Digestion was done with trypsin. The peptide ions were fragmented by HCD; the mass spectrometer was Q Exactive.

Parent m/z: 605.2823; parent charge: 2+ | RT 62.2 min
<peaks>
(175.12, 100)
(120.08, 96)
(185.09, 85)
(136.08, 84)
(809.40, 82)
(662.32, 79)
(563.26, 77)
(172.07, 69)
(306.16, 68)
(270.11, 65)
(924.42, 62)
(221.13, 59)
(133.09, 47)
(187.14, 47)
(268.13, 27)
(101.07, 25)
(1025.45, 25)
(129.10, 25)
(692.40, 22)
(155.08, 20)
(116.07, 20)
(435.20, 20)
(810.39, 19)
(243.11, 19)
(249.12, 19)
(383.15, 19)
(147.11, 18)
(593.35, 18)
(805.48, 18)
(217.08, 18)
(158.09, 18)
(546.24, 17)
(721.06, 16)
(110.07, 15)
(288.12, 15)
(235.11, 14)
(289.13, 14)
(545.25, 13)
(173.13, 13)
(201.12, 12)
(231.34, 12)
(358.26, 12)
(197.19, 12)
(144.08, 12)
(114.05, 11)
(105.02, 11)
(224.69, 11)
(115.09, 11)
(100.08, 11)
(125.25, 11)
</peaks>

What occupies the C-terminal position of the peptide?
Arginine (R).

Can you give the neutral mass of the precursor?
1208.550 Da, which is the difference m/z − 1.00728 multiplied by 2.

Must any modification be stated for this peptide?
Yes, the peptide bears acetylation on the N-terminus.

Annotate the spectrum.
175.12 [y(1)], 120.08 [immonium F], 185.09 [b(2)], 809.40 [y(6)], 662.32 [y(5)], 563.26 [y(4)], 306.16 [y(2)], 270.11 [int. ATD-H2O], 924.42 [y(7)], 268.13 [b(3)-H2O], 101.07 [immonium Q], 435.20 [y(3)], 383.15 [b(4)-H2O], 217.08 [int. TD], 158.09 [y(1)-NH3], 546.24 [y(4)-NH3], 288.12 [int. ATD], 289.13 [y(2)-NH3], 545.25 [y(4)-H2O], 114.05 [b(1)]

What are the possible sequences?
[+42.0106]-AATDFVQEMR
Confidence: near certain

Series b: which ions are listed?
b1 and b2.

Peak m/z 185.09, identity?
m/z 185.09, ion b(2), the first 2 residues (AA), charge 1+.

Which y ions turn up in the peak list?
y1, y2, y3, y4, y5, y6 and y7.

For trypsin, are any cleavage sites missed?
None were missed.